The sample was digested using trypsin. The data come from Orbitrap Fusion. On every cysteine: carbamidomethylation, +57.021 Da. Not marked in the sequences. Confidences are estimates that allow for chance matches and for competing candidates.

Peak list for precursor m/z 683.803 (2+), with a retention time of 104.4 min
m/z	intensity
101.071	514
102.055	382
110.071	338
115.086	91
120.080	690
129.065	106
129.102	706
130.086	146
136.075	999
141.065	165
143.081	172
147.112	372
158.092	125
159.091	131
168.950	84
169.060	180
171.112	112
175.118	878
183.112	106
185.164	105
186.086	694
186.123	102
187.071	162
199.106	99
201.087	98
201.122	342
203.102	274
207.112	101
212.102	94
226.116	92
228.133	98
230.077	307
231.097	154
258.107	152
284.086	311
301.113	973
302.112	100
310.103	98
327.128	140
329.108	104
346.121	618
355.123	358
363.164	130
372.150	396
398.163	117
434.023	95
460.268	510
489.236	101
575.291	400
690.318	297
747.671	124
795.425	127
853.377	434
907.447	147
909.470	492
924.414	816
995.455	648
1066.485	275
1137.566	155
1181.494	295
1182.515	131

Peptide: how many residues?
Its length is 12 residues.

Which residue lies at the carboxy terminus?
It is arginine (R).

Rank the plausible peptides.
ANDAAAYDDWVR
Confidence: near certain

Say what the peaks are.
- 175.118: y1
- 460.268: y3
- 575.291: y4
- 690.318: y5
- 853.377: y6
- 924.414: y7
- 995.455: y8
- 1066.485: y9
- 186.086: b2
- 301.113: b3
- 372.150: b4
- 169.060: b2-NH3
- 284.086: b3-NH3
- 355.123: b4-NH3
- 158.092: a2
- 115.086: int AA-CO
- 143.081: int AA
- 187.071: int DA
- 230.077: int ND
- 258.107: int DAA
- 302.112: int DW
- 136.075: imm Y
- 159.091: imm W

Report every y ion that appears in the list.
y1, y3, y4, y5, y6, y7, y8 and y9.

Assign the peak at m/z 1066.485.
m/z 1066.485 is identified as y9, representing the last 9 residues (AAAYDDWVR), charge 1+.